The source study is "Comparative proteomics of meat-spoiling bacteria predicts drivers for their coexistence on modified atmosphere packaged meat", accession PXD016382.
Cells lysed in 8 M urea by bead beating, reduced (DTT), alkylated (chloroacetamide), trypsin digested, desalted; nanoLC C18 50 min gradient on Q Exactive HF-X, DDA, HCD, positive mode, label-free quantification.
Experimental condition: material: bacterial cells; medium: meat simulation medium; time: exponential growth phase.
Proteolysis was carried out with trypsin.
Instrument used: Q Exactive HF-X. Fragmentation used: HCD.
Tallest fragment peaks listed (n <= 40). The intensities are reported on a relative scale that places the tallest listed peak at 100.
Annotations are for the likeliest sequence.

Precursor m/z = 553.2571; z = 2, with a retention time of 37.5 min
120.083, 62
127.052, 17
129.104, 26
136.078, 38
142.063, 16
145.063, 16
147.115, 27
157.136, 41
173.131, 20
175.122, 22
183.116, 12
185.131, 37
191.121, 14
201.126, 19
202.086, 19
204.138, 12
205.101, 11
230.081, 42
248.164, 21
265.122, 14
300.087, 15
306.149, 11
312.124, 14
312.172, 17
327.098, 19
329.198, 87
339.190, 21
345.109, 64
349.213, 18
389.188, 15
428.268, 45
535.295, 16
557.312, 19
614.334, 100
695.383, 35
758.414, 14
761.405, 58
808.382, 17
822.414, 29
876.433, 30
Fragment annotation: 175.122 is y1, 329.198 is y3, 428.268 is y4, 557.312 is y5, 614.334 is y6, 761.405 is y7, 876.433 is y8, 230.081 is b2, 345.109 is b3, 312.172 is y3-NH3, 327.098 is b3-H2O, 145.063 is a1, 202.086 is a2, 205.101 is int. FG, 120.083 is imm(F)
Peptide candidates:
- (+57.02)-DGDFGEVPGR	0.70
- something unlisted	0.30
Precursor neutral mass: 1104.500 Da